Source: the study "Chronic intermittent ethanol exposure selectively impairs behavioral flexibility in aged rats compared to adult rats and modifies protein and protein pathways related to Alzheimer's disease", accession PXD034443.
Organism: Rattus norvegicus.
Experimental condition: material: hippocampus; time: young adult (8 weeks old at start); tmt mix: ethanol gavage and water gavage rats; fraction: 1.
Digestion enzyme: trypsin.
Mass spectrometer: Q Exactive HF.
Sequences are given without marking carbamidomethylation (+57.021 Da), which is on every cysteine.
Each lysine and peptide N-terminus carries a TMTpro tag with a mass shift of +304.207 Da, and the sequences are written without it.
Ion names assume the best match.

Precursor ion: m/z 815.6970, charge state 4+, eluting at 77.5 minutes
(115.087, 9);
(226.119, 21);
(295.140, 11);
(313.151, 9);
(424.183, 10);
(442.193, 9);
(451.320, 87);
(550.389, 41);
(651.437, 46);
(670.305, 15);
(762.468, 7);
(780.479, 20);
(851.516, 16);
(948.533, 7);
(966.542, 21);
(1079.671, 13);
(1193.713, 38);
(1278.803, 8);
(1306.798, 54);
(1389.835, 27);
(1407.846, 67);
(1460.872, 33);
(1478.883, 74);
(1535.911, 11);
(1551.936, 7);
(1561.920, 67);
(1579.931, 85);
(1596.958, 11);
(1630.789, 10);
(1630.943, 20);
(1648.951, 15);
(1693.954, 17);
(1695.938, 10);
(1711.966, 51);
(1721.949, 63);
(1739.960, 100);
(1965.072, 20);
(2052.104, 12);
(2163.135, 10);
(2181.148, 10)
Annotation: 451.320 y(1) +K, 550.389 y(2) +V, 651.437 y(3) +T, 780.479 y(4) +E, 851.516 y(5) +A, 966.542 y(6) +D, 1079.671 b(5), 1193.713 b(6) +N, 1306.798 b(7) +L, 1407.846 b(8) +T, 1478.883 b(9) +A, 1579.931 b(10) +T, 1739.960 b(11) +C, 1965.072 b(13) +PQ, 2052.104 b(14) +S, 2181.148 b(15) +E, 762.468 y(4)-18, 948.533 y(6)-18, 1389.835 b(8)-18, 1460.872 b(9)-18, 1561.920 b(10)-18, 1721.949 b(11)-18, 2163.135 b(15)-18, 1278.803 a(7), 1551.936 a(10), 1711.966 a(11), 226.119 internal-PQ, 295.140 internal-PQS-18, 313.151 internal-PQS, 442.193 internal-PQSE, 670.305 internal-PQSELD
Potential peptides: {"DKGGINLTATCPQSELDAETVK": "99%"}
PTMs: only the fixed ones; Calculated monoisotopic mass: 3258.7587 Da; Precursor mass error: +0.0 ppm; Intensity explained: 90%; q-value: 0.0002; Precursor neutral mass: 3258.759 Da; Order not shown by the fragments: D1-I5, P12-Q13